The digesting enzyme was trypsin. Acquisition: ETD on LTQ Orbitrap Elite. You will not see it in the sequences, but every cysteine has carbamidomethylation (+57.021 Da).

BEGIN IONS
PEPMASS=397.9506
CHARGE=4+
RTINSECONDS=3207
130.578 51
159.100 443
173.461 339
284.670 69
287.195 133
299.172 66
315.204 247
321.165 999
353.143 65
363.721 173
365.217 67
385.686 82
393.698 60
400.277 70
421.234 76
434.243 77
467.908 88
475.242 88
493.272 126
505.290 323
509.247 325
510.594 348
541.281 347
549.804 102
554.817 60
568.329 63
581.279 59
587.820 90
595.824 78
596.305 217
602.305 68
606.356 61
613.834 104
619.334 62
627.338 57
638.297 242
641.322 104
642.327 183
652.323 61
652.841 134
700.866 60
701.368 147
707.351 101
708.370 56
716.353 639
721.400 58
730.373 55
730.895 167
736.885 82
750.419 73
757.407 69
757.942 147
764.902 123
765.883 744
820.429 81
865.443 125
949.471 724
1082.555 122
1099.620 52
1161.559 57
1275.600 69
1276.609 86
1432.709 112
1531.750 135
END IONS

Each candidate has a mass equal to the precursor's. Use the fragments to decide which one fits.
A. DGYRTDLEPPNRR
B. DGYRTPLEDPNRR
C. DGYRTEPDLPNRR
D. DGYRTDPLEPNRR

Option: B; peptide: DGYRTPLEDPNRR. Matching c and z ions: 12 for A, 19 for B, 12 for C and 12 for D.

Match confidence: confident, 99%
Ions assigned:
159.100  z(1)
315.204  z(2)
321.165  z(5) 2+
353.143  c(3)
385.686  z(6) 2+
475.242  c(8) 2+
509.247  c(4)
541.281  z(9) 2+
581.279  c(10) 2+
619.334  z(10) 2+
638.297  c(11) 2+
641.322  z(5)
700.866  z(11) 2+
707.351  c(6)
716.353  c(12) 2+
820.429  c(7)
949.471  c(8)
1082.555  z(9)+H
1161.559  c(10)
1275.600  c(11)
1276.609  c(11) isotope